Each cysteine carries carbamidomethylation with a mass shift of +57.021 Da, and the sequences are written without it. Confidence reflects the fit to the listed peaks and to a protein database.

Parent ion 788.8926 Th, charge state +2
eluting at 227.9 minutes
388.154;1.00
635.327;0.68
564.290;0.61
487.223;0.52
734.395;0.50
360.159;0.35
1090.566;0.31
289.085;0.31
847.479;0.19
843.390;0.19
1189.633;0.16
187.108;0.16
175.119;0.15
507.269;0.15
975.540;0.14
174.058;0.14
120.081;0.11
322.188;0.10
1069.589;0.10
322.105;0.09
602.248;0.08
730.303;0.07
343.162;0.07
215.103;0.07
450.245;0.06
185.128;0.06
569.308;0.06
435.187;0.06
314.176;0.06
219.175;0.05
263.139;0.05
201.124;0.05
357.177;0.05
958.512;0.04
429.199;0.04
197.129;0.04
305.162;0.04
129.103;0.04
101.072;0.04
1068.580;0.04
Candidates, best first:
1) (+43.01)-MDVVNQLVAGGQFR (good, 90%)
Modified residues: carbamylation on the N-terminus
Molecular formula: C67H109N21O21S
Calculated monoisotopic mass: 1575.7828 Da
Share of listed intensity explained: 43%
From protein: Synaptophysin (SYP, P08247)
Position in protein: 7-20
Measured neutral mass: 1575.771 Da
Order taken from the database: M1-N5
Assigned peaks: imm. Q (101.072), imm. F (120.081), y1 (175.119), int. DV-CO (187.108), int. DV (215.103), y2-NH3 (305.162), y2 (322.188), y3 (450.245), y4 (507.269), y5 (564.290), y6 (635.327), y7 (734.395), y8 (847.479), y9-NH3 (958.512), y9 (975.540)

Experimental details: The sample was taken from Homo sapiens. Conditions of this sample: material: formalin-fixed paraffin-embedded tumor tissue; clinical group: diffuse large B-cell lymphoma; mixed: patient tumor and super-SILAC cell line standard; extract: tryptic peptides, strong anion exchange fractionation. MS2 fragmentation method: HCD.